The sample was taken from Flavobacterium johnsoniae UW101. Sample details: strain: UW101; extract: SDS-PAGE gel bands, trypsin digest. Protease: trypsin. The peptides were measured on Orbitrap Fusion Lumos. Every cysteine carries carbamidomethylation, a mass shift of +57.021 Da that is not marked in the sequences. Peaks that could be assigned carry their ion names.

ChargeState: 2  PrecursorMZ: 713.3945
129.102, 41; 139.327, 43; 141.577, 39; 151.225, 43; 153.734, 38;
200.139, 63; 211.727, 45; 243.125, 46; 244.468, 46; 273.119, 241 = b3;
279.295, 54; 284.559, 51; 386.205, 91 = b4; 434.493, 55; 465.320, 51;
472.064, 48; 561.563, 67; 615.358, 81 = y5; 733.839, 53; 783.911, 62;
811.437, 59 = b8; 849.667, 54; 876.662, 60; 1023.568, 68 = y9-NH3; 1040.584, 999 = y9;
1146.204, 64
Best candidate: SANLPTNLIQAQR (probable)
Monoisotopic mass: 1424.7736 Da
Intensity explained: 60%
Bond coverage: 3 of 12
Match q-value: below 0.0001
Precursor neutral mass: 1424.774 Da